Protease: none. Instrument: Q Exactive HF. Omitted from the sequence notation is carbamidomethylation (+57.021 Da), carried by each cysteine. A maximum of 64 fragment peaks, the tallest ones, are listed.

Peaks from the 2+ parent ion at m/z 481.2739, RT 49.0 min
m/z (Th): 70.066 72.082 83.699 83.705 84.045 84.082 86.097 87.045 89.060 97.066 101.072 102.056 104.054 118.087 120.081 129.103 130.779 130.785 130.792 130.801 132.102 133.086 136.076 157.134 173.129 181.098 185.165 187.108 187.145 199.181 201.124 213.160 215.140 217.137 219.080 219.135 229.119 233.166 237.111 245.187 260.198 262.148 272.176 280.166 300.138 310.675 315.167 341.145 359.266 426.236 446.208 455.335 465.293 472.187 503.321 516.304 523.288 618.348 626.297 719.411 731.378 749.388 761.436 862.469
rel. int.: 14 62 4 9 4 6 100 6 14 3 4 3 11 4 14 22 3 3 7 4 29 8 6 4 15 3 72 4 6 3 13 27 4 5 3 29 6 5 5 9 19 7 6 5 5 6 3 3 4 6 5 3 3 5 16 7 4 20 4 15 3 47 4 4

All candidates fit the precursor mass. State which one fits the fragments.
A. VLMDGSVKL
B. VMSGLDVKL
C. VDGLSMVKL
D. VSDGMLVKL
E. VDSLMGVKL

The answer is A. b and y ions matched to peaks: 8 for A, 4 for B, 4 for C, 5 for D and 4 for E.

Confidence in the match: confident, 99%
Assigned peaks:
72.082  imm V
84.082  imm K-NH3
86.097  imm L/I
104.054  imm M
132.102  y1
185.165  a2
187.108  SV internal
213.160  b2
215.140  y4-NH3++
260.198  y2
359.266  y3
503.321  y5
618.348  y6
731.378  y7-H2O
749.388  y7
862.469  y8